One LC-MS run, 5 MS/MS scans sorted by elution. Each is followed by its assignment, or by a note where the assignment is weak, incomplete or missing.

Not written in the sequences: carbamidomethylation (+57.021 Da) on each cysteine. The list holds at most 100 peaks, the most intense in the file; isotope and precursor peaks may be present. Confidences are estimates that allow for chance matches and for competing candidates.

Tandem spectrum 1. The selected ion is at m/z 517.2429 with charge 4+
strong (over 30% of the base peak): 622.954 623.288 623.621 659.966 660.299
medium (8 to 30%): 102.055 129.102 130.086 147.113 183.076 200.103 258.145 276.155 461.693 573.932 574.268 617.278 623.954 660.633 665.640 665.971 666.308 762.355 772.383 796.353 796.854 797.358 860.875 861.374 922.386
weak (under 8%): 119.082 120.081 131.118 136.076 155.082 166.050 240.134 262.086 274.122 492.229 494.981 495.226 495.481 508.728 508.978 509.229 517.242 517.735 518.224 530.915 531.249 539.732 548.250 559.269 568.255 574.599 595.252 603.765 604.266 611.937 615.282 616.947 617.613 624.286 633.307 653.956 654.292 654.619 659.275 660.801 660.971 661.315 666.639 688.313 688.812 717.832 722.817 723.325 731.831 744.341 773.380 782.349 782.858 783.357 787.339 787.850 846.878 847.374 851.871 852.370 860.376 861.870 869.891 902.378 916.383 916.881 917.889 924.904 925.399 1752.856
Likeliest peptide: AQFERDLQGRDEQ(deam)SEEK
Confidence: 98%
Close rivals: nothing close
Protein: Myosin-9 (MYH9, P35579)
Assignments: 102.055 E immonium; 120.081 F immonium; 129.102 y1-H2O; 130.086 y1-NH3; 147.113 y1; 183.076 b2-NH3; 200.103 b2; 258.145 y2-H2O; 276.155 y2; 492.229 y4; 517.242 precursor 4+; 530.915 y13 3+; 531.249 y13 3+ isotope; 539.732 y9 2+; 548.250 int(FERD); 573.932 y14 3+; 574.268 y14 3+ isotope; 574.599 y14 3+ 2nd isotope; 595.252 y10-NH3 2+; 603.765 y10 2+; 604.266 y10 2+ isotope; 615.282 b5-NH3; 622.954 y15 3+; 623.288 y15 3+ isotope; 623.621 y15 3+ 2nd isotope; 623.954 y15 3+ 3rd isotope; 665.640 y16 3+; 665.971 y16 3+ isotope; 666.308 y16 3+ 2nd isotope; 666.639 y16 3+ 3rd isotope; 851.871 y14-NH3 2+; 852.370 y14-NH3 2+ isotope

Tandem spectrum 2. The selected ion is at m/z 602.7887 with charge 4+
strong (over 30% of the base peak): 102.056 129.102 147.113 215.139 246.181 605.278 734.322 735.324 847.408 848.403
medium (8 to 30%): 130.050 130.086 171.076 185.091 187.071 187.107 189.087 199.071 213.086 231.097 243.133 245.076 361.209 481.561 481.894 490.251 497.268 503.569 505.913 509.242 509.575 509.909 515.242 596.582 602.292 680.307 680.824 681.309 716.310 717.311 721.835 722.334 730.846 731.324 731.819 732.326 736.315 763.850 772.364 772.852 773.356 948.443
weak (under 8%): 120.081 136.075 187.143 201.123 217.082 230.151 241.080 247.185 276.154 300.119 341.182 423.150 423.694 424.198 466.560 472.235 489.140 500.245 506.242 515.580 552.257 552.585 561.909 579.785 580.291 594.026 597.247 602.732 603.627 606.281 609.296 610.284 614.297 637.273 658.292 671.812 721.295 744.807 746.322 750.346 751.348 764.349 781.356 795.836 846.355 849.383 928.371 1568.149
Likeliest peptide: KPDGVKESTESSNTTIEDEDVK
Confidence: 99%
Close rivals: nothing close
Protein: Calcium/calmodulin-dependent protein kinase type II subunit delta (CAMK2D, Q13557)
Assignments: 102.056 E immonium; 129.102 y1-H2O; 130.086 y1-NH3; 147.113 y1; 171.076 int(ST-H2O); 185.091 int(PD-CO); 187.143 int(TI-CO); 189.087 int(ST); 199.071 int(ES-H2O); 213.086 int(PD); 215.139 int(TI); 217.082 int(ES); 231.097 int(TE); 243.133 int(IE); 245.076 int(ED); 246.181 y2; 247.185 y2 isotope; 341.182 b3; 361.209 y3; 424.198 y7 2+; 472.235 y4-H2O; 490.251 y4; 497.268 b5; 579.785 b11 2+; 580.291 b11 2+ isotope; 605.278 y5; 606.281 y5 isotope; 614.297 b12-H2O 2+; 671.812 b13-NH3 2+; 716.310 y6-H2O; 717.311 y6-H2O isotope; 721.835 b14-H2O 2+; 722.334 b14-H2O 2+ isotope; 730.846 b14 2+; 734.322 y6; 735.324 y6 isotope; 772.364 b15-H2O 2+; 772.852 b15-NH3 2+; 773.356 b15-NH3 2+ isotope; 781.356 b15 2+; 847.408 y7; 948.443 y8

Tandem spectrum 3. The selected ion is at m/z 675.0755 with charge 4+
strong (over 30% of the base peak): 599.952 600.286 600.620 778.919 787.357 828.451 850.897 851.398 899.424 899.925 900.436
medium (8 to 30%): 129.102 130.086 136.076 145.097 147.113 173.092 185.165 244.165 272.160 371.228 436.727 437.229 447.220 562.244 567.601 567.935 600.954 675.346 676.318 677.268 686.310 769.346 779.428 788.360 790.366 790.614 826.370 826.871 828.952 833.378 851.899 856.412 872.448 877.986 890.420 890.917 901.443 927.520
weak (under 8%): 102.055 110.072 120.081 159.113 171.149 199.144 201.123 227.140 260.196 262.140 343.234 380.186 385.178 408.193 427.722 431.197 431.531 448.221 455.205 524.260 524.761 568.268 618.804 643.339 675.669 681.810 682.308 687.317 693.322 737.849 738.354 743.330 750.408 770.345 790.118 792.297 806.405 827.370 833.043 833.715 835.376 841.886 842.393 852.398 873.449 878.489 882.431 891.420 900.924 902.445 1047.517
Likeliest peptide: LGERDDTIPPEYRHLLDDN(deam)GQDK
Confidence: 99%
Close rivals: nothing close
Protein: Calpastatin (CAST, P20810)
Assignments: 102.055 E immonium; 110.072 H immonium; 129.102 y1-H2O; 130.086 y1-NH3; 136.076 Y immonium; 147.113 y1; 262.140 y2; 272.160 a3; 385.178 b7-H2O 2+; 447.220 y4; 448.221 y4 isotope; 562.244 y5; 567.601 y14 3+; 567.935 y14 3+ isotope; 568.268 y14 3+ 2nd isotope; 599.952 y15 3+; 600.286 y20 4+; 677.268 y6; 686.310 b6; 687.317 b6 isotope; 737.849 y12 2+; 738.354 y12 2+ isotope; 769.346 b7-H2O; 770.345 b7-H2O isotope; 787.357 b7; 788.360 b7 isotope; 792.297 y7; 841.886 y14-H2O 2+; 842.393 y14-H2O 2+ isotope; 850.897 y14 2+; 851.398 y14 2+ isotope; 851.899 y14 2+ 2nd isotope; 852.398 y14 2+ 3rd isotope; 872.448 a8; 873.449 a8 isotope; 882.431 b8-H2O; 890.420 y15-H2O 2+; 890.917 y15-H2O 2+ isotope; 891.420 y15-H2O 2+ 2nd isotope; 899.424 y15 2+; 899.925 y15 2+ isotope; 900.436 b8; 901.443 b8 isotope; 902.445 b8 2nd isotope

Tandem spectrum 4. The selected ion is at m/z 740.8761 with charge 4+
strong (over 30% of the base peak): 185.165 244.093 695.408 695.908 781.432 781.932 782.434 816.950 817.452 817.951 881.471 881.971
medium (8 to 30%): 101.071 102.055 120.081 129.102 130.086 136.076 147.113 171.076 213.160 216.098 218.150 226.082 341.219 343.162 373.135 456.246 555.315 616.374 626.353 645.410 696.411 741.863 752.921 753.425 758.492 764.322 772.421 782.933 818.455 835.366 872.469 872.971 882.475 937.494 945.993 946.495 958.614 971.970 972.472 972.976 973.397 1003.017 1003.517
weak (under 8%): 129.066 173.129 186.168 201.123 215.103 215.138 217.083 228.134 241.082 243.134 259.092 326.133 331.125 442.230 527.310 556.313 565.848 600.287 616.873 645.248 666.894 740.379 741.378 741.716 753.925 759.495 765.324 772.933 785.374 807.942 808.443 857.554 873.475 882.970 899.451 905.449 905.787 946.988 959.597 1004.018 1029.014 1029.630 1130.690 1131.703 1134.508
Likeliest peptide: LVQDVAN(deam)NTNEEAGDGTTTATVLARSIAK
Confidence: 50%
Close rivals: LVQDVANN(deam)TNEEAGDGTTTATVLARSIAK - 50%
The doubt is over which residue is modified.
Protein: 60 kDa heat shock protein, mitochondrial (HSPD1, P10809)
Assignments under the best match: 101.071 Q immonium; 102.055 E immonium; 129.066 int(AG); 129.102 y1-H2O; 130.086 y1-NH3; 147.113 y1; 185.165 a2; 186.168 a2 isotope; 201.123 y2-NH3; 213.160 b2; 215.103 int(DV); 216.098 int(NT); 218.150 y2; 228.134 int(VQ); 241.082 int(EE-H2O); 244.093 int(QD); 259.092 int(EE); 331.125 int(N(deam)NT); 341.219 b3; 343.162 int(VQD); 373.135 int(NEE); 442.230 int(VQDV); 456.246 b4; 555.315 b5; 556.313 b5 isotope; 565.848 y11 2+; 616.374 y12 2+; 616.873 y12 2+ isotope; 626.353 b6; 645.410 y6; 666.894 y13 2+; 695.408 y14 2+; 695.908 y14 2+ isotope; 696.411 y14 2+ 2nd isotope; 752.921 y15 2+; 753.425 y15 2+ isotope; 753.925 y15 2+ 2nd isotope; 758.492 y7; 759.495 y7 isotope; 772.421 y16-H2O 2+; 781.432 y16 2+; 781.932 y16 2+ isotope; 782.434 y16 2+ 2nd isotope; 782.933 y16 2+ 3rd isotope; 807.942 y17-H2O 2+; 808.443 y17-H2O 2+ isotope; 816.950 y17 2+; 817.452 y17 2+ isotope; 817.951 y17 2+ 2nd isotope; 818.455 y17 2+ 3rd isotope; 857.554 y8; 872.469 y18-H2O 2+; 872.971 y18-H2O 2+ isotope; 873.475 y18-H2O 2+ 2nd isotope; 881.471 y18 2+; 881.971 y18 2+ isotope; 882.475 y18 2+ 2nd isotope; 882.970 y18 2+ 3rd isotope; 945.993 y19 2+; 946.495 y19 2+ isotope; 958.614 y9; 1003.017 y20 2+; 1003.517 y20 2+ isotope; 1004.018 y20 2+ 2nd isotope; 1130.690 y11; 1131.703 y11 isotope

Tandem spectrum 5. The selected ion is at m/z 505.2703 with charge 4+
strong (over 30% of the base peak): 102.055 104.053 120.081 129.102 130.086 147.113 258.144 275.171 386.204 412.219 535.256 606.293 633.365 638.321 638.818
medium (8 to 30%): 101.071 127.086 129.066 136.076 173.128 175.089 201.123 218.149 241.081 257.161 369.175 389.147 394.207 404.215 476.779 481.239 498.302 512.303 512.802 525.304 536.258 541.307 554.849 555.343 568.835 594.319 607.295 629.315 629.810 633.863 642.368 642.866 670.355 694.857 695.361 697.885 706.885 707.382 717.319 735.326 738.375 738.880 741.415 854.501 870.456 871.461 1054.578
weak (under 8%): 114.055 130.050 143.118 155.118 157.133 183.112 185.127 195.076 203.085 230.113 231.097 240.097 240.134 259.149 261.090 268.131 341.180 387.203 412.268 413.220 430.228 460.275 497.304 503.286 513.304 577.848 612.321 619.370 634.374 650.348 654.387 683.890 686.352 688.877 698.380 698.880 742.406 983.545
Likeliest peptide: ETKALSLARALEEAMEQK
Confidence: 99%
Close rivals: nothing close
Protein: Myosin-9 (MYH9, P35579)
Assignments: 101.071 Q immonium; 102.055 a1; 104.053 M immonium; 129.102 y1-H2O; 130.086 y1-NH3; 147.113 y1; 157.133 int(AL-CO); 173.128 int(LS-CO); 175.089 int(AM-CO); 183.112 int(LS-H2O); 185.127 int(AL); 201.123 int(LS); 203.085 int(AM); 231.097 b2; 257.161 y2-H2O; 258.144 y2-NH3; 259.149 y2-NH3 isotope; 261.090 int(ME); 268.131 y4 2+; 275.171 y2; 341.180 b3-H2O; 386.204 y3-H2O; 387.203 y3-H2O isotope; 389.147 int(MEQ); 404.215 y3; 412.219 b4-H2O; 412.268 int(LARA); 413.220 b4-H2O isotope; 430.228 b4; 476.779 b9-H2O 2+; 512.303 b10-H2O 2+; 512.802 b10-H2O 2+ isotope; 513.304 b10-H2O 2+ 2nd isotope; 525.304 b5-H2O; 535.256 y4; 536.258 y4 isotope; 568.835 b11-H2O 2+; 577.848 b11 2+; 606.293 y5; 607.295 y5 isotope; 629.315 y11-H2O 2+; 633.365 b12-H2O 2+; 633.863 b12-H2O 2+ isotope; 638.321 y11 2+; 638.818 y11 2+ isotope; 642.368 b12 2+; 642.866 b12 2+ isotope; 686.352 y12-NH3 2+; 694.857 y12 2+; 695.361 y12 2+ isotope; 697.885 b13-H2O 2+; 706.885 b13 2+; 707.382 b13 2+ isotope; 717.319 y6-H2O; 735.326 y6; 738.375 y13 2+; 738.880 y13 2+ isotope; 742.406 b14 2+

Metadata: The biological source of the sample is Homo sapiens. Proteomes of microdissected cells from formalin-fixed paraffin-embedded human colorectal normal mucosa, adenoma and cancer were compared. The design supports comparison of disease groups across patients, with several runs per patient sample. The sample: material: colorectal tissue, microdissected cells (FFPE); clinical group: adenoma. The enzyme used for digestion was trypsin. Fragmentation: HCD.